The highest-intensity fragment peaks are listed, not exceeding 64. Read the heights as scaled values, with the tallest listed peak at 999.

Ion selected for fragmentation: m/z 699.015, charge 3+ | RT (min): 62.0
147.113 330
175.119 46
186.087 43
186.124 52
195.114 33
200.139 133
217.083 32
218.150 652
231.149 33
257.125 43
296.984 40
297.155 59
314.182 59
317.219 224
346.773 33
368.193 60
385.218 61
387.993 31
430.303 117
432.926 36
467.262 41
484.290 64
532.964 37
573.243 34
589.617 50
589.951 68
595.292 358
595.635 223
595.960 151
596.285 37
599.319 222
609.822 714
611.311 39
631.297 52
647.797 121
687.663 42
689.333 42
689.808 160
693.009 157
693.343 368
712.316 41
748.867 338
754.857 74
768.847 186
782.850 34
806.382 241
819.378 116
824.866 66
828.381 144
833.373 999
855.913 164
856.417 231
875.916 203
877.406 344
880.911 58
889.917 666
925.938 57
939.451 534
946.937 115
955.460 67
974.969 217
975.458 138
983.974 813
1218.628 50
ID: KGQAVDYDGSRTQ(+0.98)EEIVAK
Estimated probability: 0.90
Modified residues: deamidation on Q13; Chemical formula: C88H143N25O34; Calculated mass: 2094.0229 Da; Organism: Mus musculus; Measured neutral mass: 2094.023 Da
Interpreted peaks:
mz,ion
147.113,y1+
186.087,internal GQ
186.124,b2+
200.139,y2-H2O+
218.150,y2+
257.125,internal GQA
297.155,b3-NH3+
314.182,b3+
317.219,y3+
368.193,b4-NH3+
385.218,b4+
430.303,y4+
467.262,b5-NH3+
484.290,b5+
599.319,b6+
609.822,y11++
631.297,b12-NH3++
693.009,precursor-H2O+++
693.343,precursor-NH3+++
748.867,y13++
768.847,b14++
806.382,y14++
824.866,b15-NH3++
833.373,b15++
855.913,y15++
856.417,y15++ iso1
877.406,b8+
880.911,b16-H2O++
889.917,b16++
939.451,b17++
955.460,y17++
974.969,b18++
975.458,y18-NH3++
983.974,y18++
1218.628,y11+

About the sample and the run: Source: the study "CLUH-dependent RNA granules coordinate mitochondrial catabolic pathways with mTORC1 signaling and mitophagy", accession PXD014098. The sample was taken from Mus musculus. Conditions of this sample: material: primary hepatocytes; genotype: liver-specific Cluh knockout. Proteins were proteolysed with trypsin. MS/MS on Q Exactive, fragmentation by HCD.